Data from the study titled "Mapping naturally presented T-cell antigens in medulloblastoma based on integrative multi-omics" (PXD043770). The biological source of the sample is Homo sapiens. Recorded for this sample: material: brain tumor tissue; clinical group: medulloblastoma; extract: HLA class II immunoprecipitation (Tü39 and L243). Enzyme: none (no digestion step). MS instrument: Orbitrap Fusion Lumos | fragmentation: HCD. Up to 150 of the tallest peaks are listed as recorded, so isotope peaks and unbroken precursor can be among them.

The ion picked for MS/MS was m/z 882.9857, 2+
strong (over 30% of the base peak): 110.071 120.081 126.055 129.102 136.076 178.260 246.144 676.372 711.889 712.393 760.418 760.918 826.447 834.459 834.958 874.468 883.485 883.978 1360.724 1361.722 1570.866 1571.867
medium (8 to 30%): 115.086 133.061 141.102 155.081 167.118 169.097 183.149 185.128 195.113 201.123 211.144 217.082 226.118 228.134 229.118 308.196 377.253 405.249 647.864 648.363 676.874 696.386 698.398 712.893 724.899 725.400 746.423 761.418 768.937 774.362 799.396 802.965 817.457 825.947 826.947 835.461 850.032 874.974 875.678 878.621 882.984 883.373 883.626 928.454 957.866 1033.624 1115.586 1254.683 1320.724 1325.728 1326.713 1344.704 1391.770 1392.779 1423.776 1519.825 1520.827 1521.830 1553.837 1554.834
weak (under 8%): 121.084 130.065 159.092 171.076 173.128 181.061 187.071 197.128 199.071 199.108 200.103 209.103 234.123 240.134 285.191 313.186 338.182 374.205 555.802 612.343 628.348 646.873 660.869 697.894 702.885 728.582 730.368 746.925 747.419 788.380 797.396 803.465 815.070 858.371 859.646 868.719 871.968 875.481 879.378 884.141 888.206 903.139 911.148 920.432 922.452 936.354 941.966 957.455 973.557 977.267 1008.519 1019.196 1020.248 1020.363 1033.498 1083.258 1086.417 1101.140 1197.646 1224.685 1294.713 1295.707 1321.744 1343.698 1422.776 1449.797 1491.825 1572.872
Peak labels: y1 at 133.061, y2 at 246.144, y4 at 374.205, y13 at 1360.724, y15 at 1570.866, y16^2+ at 834.459, b2 at 195.113, b4 at 405.249, b12 at 1320.724, b12^2+ at 660.869, b13 at 1391.770, b13^2+ at 696.386, b14^2+ at 724.899, b15 at 1519.825, b15^2+ at 760.418, y2-H2O at 228.134, y2-NH3 at 229.118, y13-NH3 at 1343.698, y15-NH3 at 1553.837, y16-NH3^2+ at 825.947, a2 at 167.118, a4 at 377.253, a15 at 1491.825, prec-NH3^2+ at 874.468, prec^2+ at 882.984, int. AGA at 200.103, int. PPL at 308.196, int. LAGA at 313.186, F immonium at 120.081, F immonium M+1 at 121.084, b14^2+ M+1 at 725.400, b15^2+ M+1 at 760.918, b15^2+ M+2 at 761.418, y16-NH3^2+ M+1 at 826.447, y16-NH3^2+ M+2 at 826.947, y16^2+ M+1 at 834.958, y16^2+ M+2 at 835.461, prec-NH3^2+ M+1 at 874.974, prec-NH3^2+ M+2 at 875.481, prec^2+ M+1 at 883.485, y13 M+1 at 1361.722, b13 M+1 at 1392.779, b15 M+1 at 1520.827, b15 M+2 at 1521.830, y15-NH3 M+1 at 1554.834, y15 M+1 at 1571.867, y15 M+2 at 1572.872
Candidate: PPPLPTRVDFSLAGALN [99%]
Mods: none | Formula: C81H129N21O23 | Calculated monoisotopic mass: 1763.9570 Da | Error: -0.1 ppm | Intensity explained: 44% | Cleavages seen: 8 of 16 | Protein's organism: Homo sapiens | Measured neutral mass: 1763.957 Da | Residues whose order the peaks leave open: P3-L4, P5-L12